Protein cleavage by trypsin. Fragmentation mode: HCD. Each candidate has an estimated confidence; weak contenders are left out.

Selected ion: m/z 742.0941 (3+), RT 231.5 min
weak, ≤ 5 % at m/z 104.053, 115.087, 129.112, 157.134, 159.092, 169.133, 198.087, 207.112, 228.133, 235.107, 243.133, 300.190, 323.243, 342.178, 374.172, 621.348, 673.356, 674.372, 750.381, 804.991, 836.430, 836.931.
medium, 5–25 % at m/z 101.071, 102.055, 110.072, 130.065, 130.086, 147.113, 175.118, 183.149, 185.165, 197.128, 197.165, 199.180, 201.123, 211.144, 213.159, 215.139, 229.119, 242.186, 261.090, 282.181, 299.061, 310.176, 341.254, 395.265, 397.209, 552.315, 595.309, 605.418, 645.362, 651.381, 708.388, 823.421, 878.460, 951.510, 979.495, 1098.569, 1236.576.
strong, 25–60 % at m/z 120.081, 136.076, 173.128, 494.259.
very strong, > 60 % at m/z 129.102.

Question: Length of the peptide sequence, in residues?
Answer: It has 19 residues.

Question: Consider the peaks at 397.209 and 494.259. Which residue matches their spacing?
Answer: Difference 97.050, in line with proline (P) (residue mass 97.053).

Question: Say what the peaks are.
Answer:
E immonium 102.055
M immonium 104.053
F immonium 120.081
y1-H2O 129.102
y1-NH3 130.086
Y immonium 136.076
y1 147.113
b2 242.186
internal-IVS-H2O 282.181
internal-IVS 300.190
y2 310.176
b3-H2O 323.243
b3 341.254
internal-LME 374.172
y3 397.209
y4 494.259
y5 595.309
y6 708.388
y7 823.421
y14++ 836.430
y14++ M+1 836.931
y8 951.510
y9 1098.569

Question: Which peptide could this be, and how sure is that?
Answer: KLVIVSLMELFKDITPSYK, 0.99

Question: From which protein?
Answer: Nucleolar complex protein 3 homolog (NOC3L, Q8WTT2), residues 256 to 274.

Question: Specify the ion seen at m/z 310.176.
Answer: The peak at m/z 310.176 is the ion y2, which here means the last 2 residues (YK), charge 1+.

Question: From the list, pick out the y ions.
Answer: y1, y2, y3, y4, y5, y6, y7, y8, y9 and y14.

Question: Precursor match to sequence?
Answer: The theoretical m/z is 742.0936, which gives an error of +0.7 ppm.